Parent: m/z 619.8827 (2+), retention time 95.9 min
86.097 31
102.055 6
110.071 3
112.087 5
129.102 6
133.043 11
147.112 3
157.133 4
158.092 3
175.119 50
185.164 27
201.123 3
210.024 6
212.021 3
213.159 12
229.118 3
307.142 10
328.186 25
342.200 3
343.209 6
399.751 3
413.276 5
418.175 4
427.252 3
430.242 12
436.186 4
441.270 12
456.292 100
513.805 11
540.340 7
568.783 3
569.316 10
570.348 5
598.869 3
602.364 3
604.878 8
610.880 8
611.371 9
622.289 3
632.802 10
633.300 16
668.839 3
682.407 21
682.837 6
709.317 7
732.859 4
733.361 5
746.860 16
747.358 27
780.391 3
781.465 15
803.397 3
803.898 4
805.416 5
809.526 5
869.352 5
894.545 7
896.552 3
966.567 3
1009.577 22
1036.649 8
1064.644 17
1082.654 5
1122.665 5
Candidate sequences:
  VLDLVLRSPAR	99%
Modified residues: none
Molecular formula: C55H99N17O15
Share of listed intensity explained: 66%
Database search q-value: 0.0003
Source protein: Clustered mitochondria protein homolog (Cluh, Q5SW19)
Location: 794-804
Organism: Mus musculus
Fragment ions: y8 2+ (456.292) | y1 (175.119) | immonium L/I (86.097) | a2 (185.164) | b3 (328.186) | y9-NH3 (1009.577) | b10 (1064.644) | y7-NH3 (781.465) | b2 (213.159) | b4 (441.270) | y4 (430.242) | y9 2+ (513.805) | y5-NH3 (569.316) | precursor-NH3 2+ (611.371) | precursor-H2O 2+ (610.880) | a10 (1036.649) | y8-NH3 (894.545) | b5 (540.340) | y3 (343.209) | immonium R-NH3 (112.087) | a4 (413.276) | y10 2+ (570.348) | b7 (809.526) | y10-NH3 (1122.665) | int. LDL (342.200) | int. LD (229.118) | y1-NH3 (158.092) | y7 2+ (399.751) | b8 (896.552) | int. LD-CO (201.123)
Likely co-fragmented peptide: HRVLNDRDEEVELC(cam)SSVEC(cam)K (4+, m/z 619.29): y1 (147.112) | y2 (307.142) | y3 (436.186) | y5 (622.289) | y6 (709.317) | y7 (869.352)

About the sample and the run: Species in the dataset: Homo sapiens and Mus musculus. The proteins had been digested by trypsin. For these measurements the instrument was Q Exactive.